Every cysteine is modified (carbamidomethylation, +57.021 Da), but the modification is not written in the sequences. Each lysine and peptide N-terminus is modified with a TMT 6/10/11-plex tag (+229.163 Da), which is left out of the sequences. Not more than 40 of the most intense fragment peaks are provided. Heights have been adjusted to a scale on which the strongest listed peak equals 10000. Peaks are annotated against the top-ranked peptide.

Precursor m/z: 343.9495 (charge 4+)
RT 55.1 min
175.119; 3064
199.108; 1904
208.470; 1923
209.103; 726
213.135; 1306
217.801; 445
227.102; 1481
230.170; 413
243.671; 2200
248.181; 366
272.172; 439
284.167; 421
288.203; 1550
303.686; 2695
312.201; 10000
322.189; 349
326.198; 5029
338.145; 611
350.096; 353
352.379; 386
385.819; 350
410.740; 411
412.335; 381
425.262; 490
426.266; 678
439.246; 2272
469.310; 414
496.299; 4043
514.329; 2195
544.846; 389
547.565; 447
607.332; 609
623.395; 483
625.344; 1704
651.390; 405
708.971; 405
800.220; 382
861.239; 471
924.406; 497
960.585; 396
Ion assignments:
175.119 → y1
199.108 → internal PE-CO
209.103 → internal AH
213.135 → y3++
217.801 → b4+++
227.102 → internal PE
230.170 → tag ion
288.203 → y2
322.189 → internal AHL
326.198 → b4++
338.145 → internal EAH
425.262 → y3
426.266 → b2-NH3
439.246 → b6++
496.299 → y4
514.329 → b3
607.332 → y5-H2O
623.395 → a4
625.344 → y5
651.390 → b4
Match: RGAHPEAHLR
Probability correct: 99%
Lower-ranked matches: none
Modified residues: only the fixed ones | Elemental formula: C56[13C]4H98N21[15N]O15 | Theoretical neutral mass: 1371.7687 Da | Error: +0.2 ppm | Backbone bonds with an ion: 7 of 9 | Source protein: N-acetylglucosamine-6-phosphate deacetylase (AMDHD2, Q9Y303) | Residues: 152-161 | Precursor neutral mass: 1371.769 Da | Residues whose order the peaks leave open: R1-A3

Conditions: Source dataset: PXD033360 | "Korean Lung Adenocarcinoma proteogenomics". Sampled organism(s): Homo sapiens. Recorded for this sample: material: lung tissue; clinical group: never-smoker lung adenocarcinoma without EGFR or ALK alteration; extract: tryptic peptides, high-pH reversed-phase fraction, global proteome; fraction: 22. Proteolytic enzyme: trypsin. Which instrument and fragmentation? Q Exactive and HCD.